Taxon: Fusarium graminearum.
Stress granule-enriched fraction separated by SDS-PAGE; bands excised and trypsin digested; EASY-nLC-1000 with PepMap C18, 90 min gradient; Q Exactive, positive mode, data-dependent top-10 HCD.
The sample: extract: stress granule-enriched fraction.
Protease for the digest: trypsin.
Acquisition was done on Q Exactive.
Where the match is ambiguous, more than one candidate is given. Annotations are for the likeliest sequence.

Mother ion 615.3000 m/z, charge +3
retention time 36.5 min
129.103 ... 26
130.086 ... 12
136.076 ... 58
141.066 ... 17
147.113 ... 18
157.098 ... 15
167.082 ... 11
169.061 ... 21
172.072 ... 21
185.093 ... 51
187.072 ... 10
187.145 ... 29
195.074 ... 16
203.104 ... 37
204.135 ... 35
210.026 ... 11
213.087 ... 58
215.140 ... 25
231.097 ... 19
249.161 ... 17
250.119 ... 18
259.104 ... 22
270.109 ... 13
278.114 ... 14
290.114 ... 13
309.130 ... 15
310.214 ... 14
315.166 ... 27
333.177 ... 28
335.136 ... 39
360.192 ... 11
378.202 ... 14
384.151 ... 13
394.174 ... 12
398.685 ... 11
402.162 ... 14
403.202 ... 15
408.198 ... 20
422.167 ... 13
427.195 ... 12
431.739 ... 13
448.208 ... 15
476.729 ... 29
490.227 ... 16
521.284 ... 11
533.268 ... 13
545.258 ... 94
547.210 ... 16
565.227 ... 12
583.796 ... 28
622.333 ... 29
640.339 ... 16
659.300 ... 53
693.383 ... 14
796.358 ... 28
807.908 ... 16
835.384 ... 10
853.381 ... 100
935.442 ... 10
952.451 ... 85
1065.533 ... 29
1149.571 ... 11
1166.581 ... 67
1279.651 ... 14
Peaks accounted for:
147.113: y1 +K
204.135: y2 +G
333.177: y3 +E
448.208: y4 +D
545.258: y5 +P
659.300: y6 +N
796.358: y7 +H
398.685: y7 2+
853.381: y8 +G
427.195: y8 2+
952.451: y9 +V
476.729: y9 2+
1065.533: y10 +I
533.268: y10 2+
1166.581: y11 +T
583.796: y11 2+
640.339: y12 2+ +I
231.097: b2 +[+42.0106]-TS
402.162: b4 +GN
565.227: b5 +Y
129.103: y1-H2O
130.086: y1-NH3
315.166: y3-H2O
213.087: b2-H2O
270.109: b3-H2O
384.151: b4-H2O
547.210: b5-H2O
203.104: a2
157.098: int(VG)
169.061: int(EG-H2O)
172.072: int(GN)
187.072: int(EG)
187.145: int(IT-CO)
215.140: int(IT)
250.119: int(NY-CO)
259.104: int(SGN)
278.114: int(NY)
309.130: int(GHN)
335.136: int(GNY)
360.192: int(YIT-H2O)
378.202: int(YIT)
408.198: int(VGHN)
422.167: int(SGNY)
136.076: imm(Y)
Peptide call: [+42.0106]-TSGNYITIVGHNPDEGK
Posterior probability: 0.85
Monoisotopic mass: 1842.8748 Da
Mass error: +1.8 ppm
Intensity explained: 80%
Protein: Uncharacterized protein (FUG_LOCUS245058, A0A679NLN3)
Taxon: Gibberella zeae